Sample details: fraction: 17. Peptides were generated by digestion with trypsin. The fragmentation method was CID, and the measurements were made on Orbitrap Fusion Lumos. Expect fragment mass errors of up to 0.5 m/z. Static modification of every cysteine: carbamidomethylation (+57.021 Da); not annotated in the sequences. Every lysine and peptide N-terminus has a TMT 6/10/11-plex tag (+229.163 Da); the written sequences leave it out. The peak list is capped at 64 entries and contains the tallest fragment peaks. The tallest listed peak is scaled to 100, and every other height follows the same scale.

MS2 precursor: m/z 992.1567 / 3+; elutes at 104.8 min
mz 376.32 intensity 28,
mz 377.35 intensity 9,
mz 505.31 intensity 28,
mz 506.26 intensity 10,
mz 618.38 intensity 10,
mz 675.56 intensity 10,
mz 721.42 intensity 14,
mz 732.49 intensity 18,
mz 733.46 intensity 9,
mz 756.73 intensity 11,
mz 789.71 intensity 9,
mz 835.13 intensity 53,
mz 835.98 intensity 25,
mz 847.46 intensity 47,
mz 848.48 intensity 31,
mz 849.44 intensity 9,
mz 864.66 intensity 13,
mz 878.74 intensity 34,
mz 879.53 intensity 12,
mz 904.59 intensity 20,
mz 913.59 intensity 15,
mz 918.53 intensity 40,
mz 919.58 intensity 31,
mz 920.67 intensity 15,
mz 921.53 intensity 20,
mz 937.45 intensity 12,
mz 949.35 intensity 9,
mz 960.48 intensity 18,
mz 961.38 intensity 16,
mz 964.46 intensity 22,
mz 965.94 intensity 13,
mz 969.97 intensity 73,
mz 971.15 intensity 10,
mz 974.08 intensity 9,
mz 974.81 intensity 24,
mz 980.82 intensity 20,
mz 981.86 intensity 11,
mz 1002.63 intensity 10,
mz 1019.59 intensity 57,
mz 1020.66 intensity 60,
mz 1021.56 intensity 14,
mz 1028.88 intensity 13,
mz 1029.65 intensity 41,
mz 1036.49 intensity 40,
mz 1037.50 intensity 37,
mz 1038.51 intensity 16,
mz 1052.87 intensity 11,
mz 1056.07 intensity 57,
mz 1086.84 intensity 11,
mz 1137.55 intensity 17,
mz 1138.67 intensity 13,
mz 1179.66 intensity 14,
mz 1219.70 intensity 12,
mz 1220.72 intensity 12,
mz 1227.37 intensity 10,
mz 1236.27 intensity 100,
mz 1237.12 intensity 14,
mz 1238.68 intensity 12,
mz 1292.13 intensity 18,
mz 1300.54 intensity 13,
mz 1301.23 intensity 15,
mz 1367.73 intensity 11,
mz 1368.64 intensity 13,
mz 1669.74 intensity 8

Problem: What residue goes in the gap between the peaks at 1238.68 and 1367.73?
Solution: The gap equals 129.05 and corresponds to glutamate (E), which has a residue mass of 129.04.

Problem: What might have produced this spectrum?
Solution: YAWASEVTTEDDASSLTADNLEK, almost certain

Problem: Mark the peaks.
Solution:
y16^2 969.97
y7 1019.59
b13^2 835.13
y5 847.46
y6 918.53
b7 1036.49
b14^2 878.74
y5 13C 848.48
y2 505.31
y1 376.32
y4 732.49
b8 1137.55
b4 721.42
b17^2 1028.88
b8 13C 1138.67
b6 937.45
b9 1238.68
b9-18 1220.72
y9 1219.70
b10 1367.73
y2 13C 506.26
y3 618.38
y7-17 1002.63
y4 13C 733.46
y1 13C 377.35

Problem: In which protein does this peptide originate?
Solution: Centrosomal protein of 131 kDa (CEP131, Q9UPN4), residues 485 to 507.